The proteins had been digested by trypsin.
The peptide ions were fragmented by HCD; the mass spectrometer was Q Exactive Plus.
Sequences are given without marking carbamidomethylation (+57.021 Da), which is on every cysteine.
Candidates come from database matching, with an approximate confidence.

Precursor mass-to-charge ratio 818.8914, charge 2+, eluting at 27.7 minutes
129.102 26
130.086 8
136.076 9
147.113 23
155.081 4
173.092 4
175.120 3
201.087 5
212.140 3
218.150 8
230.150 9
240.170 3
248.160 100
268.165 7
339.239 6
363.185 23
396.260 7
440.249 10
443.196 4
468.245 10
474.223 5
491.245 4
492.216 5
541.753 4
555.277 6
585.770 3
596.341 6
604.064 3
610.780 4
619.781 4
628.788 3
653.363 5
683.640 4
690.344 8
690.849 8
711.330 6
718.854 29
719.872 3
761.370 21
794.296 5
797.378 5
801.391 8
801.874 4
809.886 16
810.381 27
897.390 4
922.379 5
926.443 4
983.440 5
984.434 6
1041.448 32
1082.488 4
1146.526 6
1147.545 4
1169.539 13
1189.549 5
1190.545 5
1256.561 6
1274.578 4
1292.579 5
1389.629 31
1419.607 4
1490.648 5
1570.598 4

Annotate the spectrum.
248.16 is y_2, 1041.45 is y_10, 1389.63 is b_14, 718.85 is y_14^2+, 810.38 is p-NH3^2+, 129.10 is y_1-H2O, 147.11 is y_1, 363.19 is y_3, 809.89 is p-H2O^2+, 1169.54 is y_11, 468.25 is b_5, 440.25 is a_5, 136.08 is Imm-Y, 230.15 is y_2-H2O, 690.85 is y_13^2+ isotope, 690.34 is y_13^2+, 130.09 is y_1-NH3, 268.17 is int GPL, 396.26 is int GPLK, 596.34 is b_6, 711.33 is y_6, 339.24 is int PLK, 984.43 is y_9, 653.36 is b_7, 474.22 is y_4-NH3, 201.09 is b_2, 155.08 is int GP, 173.09 is a_2, 897.39 is y_8, 491.25 is y_4

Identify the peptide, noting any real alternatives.
AEGPLKGSGEGYQN[+0.9840]TK (confidence 0.99)

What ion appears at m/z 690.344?
m/z 690.344 is labelled y_13^2+, which refers to the last 13 residues (PLKGSGEGYQNTK), charge 2+.